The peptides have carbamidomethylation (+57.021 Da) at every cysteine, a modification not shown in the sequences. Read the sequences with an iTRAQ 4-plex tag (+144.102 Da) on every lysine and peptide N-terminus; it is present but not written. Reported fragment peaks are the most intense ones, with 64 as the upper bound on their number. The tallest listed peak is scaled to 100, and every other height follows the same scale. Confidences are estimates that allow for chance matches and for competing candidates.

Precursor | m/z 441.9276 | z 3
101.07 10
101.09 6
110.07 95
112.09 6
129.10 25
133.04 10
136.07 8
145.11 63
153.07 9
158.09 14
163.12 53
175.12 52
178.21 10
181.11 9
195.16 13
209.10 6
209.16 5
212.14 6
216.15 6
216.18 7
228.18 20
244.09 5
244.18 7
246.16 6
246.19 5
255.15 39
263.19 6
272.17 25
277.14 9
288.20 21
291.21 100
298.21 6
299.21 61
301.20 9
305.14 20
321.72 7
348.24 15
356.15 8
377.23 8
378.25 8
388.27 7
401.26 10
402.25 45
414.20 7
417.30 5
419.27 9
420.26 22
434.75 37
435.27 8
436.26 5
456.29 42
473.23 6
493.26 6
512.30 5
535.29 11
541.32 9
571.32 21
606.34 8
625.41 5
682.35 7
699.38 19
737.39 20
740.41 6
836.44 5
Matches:
- KAHQDALPR - 0.99
Chemical formula: C52[13C]6H98N18[15N]2O15 | Bond coverage: 7 of 8 | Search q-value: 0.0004 | Species: Mus musculus | Measured neutral mass: 1322.761 Da | Cleavage: one end was not made by the enzyme | Residues whose order the peaks leave open: A6-L7
What each peak is:
101.07	imm. Q
110.07	imm. H
112.09	imm. R-NH3
145.11	whole tag
158.09	y1-NH3
175.12	y1
209.16	b1++
255.15	y2-NH3
272.17	y2
377.23	b4++
417.30	b1
434.75	b5++
436.26	parent-NH3+++
456.29	y4
571.32	y5
625.41	b3
682.35	y6-NH3
699.38	y6
836.44	y7

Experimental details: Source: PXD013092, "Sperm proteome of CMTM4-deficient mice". Source species: Mus musculus. enzyme=trypsin. Data acquired on Q Exactive.